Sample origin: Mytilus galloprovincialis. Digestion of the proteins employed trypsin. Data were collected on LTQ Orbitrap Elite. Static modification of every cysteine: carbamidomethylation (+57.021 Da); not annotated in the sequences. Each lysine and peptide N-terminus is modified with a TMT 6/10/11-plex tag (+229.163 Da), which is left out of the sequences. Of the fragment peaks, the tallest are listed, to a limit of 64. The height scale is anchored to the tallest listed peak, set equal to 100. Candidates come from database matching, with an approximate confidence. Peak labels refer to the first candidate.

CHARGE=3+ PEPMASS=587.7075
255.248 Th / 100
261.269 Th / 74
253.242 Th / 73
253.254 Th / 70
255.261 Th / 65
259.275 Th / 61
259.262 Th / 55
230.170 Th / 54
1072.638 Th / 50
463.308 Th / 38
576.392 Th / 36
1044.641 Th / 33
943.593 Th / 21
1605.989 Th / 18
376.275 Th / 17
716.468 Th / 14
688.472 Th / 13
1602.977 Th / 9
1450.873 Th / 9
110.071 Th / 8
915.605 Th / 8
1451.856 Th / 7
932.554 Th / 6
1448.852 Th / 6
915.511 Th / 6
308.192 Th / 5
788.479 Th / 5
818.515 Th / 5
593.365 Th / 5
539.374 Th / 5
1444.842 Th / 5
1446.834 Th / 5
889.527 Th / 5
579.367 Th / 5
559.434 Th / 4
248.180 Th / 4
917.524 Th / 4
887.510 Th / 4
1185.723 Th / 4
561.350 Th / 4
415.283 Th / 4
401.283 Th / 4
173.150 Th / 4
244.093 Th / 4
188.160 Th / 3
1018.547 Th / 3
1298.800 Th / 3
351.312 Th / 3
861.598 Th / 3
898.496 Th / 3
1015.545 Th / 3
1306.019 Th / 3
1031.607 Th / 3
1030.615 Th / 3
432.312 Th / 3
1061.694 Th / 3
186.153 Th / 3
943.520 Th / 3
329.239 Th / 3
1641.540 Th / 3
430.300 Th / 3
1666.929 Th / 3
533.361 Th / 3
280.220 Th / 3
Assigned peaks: 376.275 -> y1 | 463.308 -> y2 | 576.392 -> y3 | 818.515 -> y5 | 932.554 -> y6 | 716.468 -> b2 | 415.283 -> b3 2+ | 943.593 -> b4 | 1072.638 -> b5 | 1185.723 -> b6 | 593.365 -> b6 2+ | 1298.800 -> b7 | 559.434 -> a1 | 688.472 -> a2 | 915.605 -> a4 | 1044.641 -> a5 | 230.170 -> intact tag
Match: KELNEILSK [confident]
Modifications: only the fixed ones
Organism: Mytilus galloprovincialis
Residues the ladder does not order: K1-E2